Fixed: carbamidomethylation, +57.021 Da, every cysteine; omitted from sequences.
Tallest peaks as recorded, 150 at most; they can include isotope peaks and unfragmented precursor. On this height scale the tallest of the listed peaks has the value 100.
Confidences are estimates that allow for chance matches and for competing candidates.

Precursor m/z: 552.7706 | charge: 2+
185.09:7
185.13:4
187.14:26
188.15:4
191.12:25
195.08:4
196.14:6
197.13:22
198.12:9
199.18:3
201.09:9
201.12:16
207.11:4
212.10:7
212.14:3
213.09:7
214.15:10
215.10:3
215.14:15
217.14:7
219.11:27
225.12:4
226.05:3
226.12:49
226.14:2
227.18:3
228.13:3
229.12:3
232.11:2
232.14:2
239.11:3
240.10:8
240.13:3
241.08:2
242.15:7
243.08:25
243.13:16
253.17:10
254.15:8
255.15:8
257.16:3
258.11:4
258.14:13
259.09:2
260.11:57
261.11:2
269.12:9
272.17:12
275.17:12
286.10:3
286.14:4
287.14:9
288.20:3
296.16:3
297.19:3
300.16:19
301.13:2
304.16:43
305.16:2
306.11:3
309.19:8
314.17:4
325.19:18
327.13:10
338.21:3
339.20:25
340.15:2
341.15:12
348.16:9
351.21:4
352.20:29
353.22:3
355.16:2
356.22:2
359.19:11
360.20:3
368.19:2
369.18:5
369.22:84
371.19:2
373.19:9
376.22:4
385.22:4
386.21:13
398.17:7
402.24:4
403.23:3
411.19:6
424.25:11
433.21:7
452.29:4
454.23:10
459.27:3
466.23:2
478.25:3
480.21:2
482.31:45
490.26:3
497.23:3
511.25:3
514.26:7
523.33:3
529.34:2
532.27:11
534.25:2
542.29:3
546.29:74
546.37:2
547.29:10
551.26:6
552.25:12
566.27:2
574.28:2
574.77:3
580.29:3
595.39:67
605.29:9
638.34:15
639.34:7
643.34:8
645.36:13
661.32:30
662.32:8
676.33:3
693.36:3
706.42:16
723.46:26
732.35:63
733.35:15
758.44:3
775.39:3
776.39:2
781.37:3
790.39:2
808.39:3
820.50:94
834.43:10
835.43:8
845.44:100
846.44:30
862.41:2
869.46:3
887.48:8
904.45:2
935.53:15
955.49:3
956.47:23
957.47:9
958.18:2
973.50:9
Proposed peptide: MQLADLEER
Certainty: high, 99%
PTMs: none | Formula: C45H77N13O17S | Intensity explained: 32% | Bond coverage: 7 of 8 | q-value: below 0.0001 | Protein match: Cytoplasmic dynein 2 heavy chain 1 (LMXM_33_4160, E9B5L1) | Location: 3371-3379 | Species: Leishmania mexicana | Order not fixed by the main ion series: E8-R9
Assigned peaks:
a2 232.11
b2-NH3 243.08
b2 260.11
b2 iso1 261.11
y2-NH3 287.14
int LAD 300.16
y2 304.16
y2 iso1 305.16
b3 373.19
y3 433.21
y8-H2O 2+ 478.25
y4 546.29
y4 iso1 547.29
y5 661.32
y5 iso1 662.32
y6 732.35
y6 iso1 733.35
y7 845.44
y7 iso1 846.44
y8-H2O 955.49
y8-NH3 956.47
y8-NH3 iso1 957.47
y8 973.50
Further peaks fit a co-eluting peptide: AVDPQLLPPR [z=2] - y2 272.17, b3 286.14, y3 369.22, y4 482.31, b5 511.25, y5 595.39, y7 820.50, y8 935.53

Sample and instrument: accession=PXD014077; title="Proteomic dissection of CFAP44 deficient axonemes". organism=Leishmania mexicana MHOM/GT/2001/U1103. The sample: strain: MHOM/GT/2001/U1103 Cas9 T7; material: flagellar skeletons (axonemes) of promastigotes; genotype: parental (Cas9 T7); extract: detergent- and salt-insoluble flagellar skeleton fraction. Peptides were produced with trypsin as the protease. MS/MS on Q Exactive, fragmentation by HCD.